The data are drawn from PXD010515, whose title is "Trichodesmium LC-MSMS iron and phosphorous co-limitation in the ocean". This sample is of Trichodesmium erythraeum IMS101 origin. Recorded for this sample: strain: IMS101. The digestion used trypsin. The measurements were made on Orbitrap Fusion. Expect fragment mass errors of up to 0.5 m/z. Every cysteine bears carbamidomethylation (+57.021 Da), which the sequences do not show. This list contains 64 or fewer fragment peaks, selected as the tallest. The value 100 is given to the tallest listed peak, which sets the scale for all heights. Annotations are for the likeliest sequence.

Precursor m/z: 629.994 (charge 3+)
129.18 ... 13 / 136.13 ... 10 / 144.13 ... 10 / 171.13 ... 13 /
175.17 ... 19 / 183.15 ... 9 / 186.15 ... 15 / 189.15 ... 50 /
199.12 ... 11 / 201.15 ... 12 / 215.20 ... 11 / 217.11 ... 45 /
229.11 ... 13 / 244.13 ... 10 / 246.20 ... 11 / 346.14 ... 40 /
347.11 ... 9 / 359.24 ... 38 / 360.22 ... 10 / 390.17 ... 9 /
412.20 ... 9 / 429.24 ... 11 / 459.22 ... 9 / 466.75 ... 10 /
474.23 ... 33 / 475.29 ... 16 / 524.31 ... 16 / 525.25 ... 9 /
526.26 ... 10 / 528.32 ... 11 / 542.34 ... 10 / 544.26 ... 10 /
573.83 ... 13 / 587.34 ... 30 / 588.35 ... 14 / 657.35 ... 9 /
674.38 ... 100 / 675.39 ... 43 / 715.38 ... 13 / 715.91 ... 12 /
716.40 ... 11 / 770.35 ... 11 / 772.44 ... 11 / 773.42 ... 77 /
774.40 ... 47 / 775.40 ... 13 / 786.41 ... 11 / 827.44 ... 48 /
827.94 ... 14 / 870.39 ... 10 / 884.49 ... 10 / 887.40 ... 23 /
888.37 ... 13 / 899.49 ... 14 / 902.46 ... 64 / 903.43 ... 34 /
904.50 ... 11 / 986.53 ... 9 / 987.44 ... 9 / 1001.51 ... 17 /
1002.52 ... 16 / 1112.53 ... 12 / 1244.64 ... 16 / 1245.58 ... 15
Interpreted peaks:
* 175.17 = y1 +R
* 246.20 = y2 +A
* 359.24 = y3 +L
* 474.23 = y4 +D
* 587.34 = y5 +I
* 674.38 = y6 +S
* 773.42 = y7 +V
* 902.46 = y8 +E
* 1001.51 = y9 +V
* 1244.64 = y11 +DQ
* 715.38 = y13^2+ +GK
* 217.11 = b2 +SE
* 346.14 = b3 +E
* 459.22 = b4 +I
* 887.40 = b8
* 986.53 = b9 +V
* 229.11 = y2-NH3
* 657.35 = y6-NH3
* 884.49 = y8-H2O
* 827.44 = y15-H2O^2+
* 199.12 = b2-H2O
* 189.15 = a2
* 360.22 = y3 13C
* 588.35 = y5 13C
* 675.39 = y6 13C
* 774.40 = y7 13C
* 888.37 = b8 13C
* 903.43 = y8 13C
* 1245.58 = y11 13C
Assignment: SEEIGKDQVEVSIDLAR
Reliability: very strong
Mods: none | Calculated monoisotopic mass: 1886.9585 Da | Share of listed intensity explained: 68% | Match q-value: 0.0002 | From protein: DUF3318 domain-containing protein (Tery_1525, Q115L6) | Position in protein: 59-75 | Organism: Trichodesmium erythraeum | Neutral mass: 1886.960 Da | Order taken from the database: S1-E2, G5-K6, D7-Q8